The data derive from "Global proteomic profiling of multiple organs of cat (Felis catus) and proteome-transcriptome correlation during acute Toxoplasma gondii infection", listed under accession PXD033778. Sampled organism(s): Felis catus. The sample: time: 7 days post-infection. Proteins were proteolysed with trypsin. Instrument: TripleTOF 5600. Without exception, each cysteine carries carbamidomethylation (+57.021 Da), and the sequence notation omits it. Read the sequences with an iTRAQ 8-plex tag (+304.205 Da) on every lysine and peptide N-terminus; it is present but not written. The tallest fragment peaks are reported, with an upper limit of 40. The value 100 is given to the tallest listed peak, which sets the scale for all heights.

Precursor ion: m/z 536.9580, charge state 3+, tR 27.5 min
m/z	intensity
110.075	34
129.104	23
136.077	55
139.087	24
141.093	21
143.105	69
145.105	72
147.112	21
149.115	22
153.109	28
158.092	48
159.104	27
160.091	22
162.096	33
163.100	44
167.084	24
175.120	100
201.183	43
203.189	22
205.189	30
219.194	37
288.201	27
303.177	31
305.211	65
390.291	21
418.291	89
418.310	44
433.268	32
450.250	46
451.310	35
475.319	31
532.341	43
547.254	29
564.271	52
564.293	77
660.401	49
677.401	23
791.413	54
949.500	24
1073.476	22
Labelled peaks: y1 = 175.12 | y3 = 303.18 | y4 = 450.25 | y5 = 564.29 | y7 = 791.41 | y9 = 949.50 | b1 = 418.29 | b2 = 475.32 | b3 = 532.34 | b4 = 660.40 | y1-17 = 158.09 | y5-17 = 547.25 | intact tag = 305.21
Best candidate: IGGQTGNINFGAR
Confidence in the match: secure
Not ruled out: none found
Calculated mass: 1607.8687 Da
Mass error: -10.2 ppm
Cleavages seen: 9 of 12
Source protein: Tyrosine-protein kinase (SYK, A0ABI7WW40)
Location: 262-274
Species: Felis catus
Residues the ladder does not order: T5-G6, N7-I8, G11-A12